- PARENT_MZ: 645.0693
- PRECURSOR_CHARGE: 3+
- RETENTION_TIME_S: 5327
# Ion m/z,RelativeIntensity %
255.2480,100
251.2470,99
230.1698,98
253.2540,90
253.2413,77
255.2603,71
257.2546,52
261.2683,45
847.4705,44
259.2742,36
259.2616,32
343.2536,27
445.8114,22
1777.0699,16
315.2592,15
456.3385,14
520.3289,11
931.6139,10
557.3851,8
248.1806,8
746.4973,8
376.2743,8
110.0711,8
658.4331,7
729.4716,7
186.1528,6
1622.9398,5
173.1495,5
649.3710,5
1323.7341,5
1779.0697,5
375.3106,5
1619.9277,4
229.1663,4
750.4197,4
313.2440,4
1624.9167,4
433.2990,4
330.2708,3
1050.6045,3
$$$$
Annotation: [(376.2743, "y1"), (520.3289, "y3"), (649.3710, "y4"), (750.4197, "y5"), (847.4705, "y6"), (343.2536, "b1"), (456.3385, "b2"), (557.3851, "b3"), (658.4331, "b4"), (729.4716, "b5"), (315.2592, "a1"), (230.1698, "intact tag")]
Proposed peptide: [+229.1629]-LITTAK[+229.1629]PTEGSK[+229.1629] [99%]
Elemental formula: C78[13C]12H156N17[15N]3O25
Precursor mass error: -0.2 ppm
Bonds covered: 10 of 11
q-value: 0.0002
From protein: Lipocalin/cytosolic fatty-acid binding domain-containing protein (MGAL_10B027096, A0A8B6F9U2)
Residues: 96-107
Organism: Mytilus galloprovincialis
Measured neutral mass: 1932.186 Da
Order not fixed by the main ion series: G10-S11

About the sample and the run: Species of origin: Mytilus galloprovincialis. Sample conditions: material: oocytes; multiplexed conditions: seawater control, DMSO 1.5 M, ethylene glycol 1.5 M, each cryoprotectant with flash freezing or monitored slow freezing; fraction: 7. Protease: trypsin. The data come from LTQ Orbitrap Elite.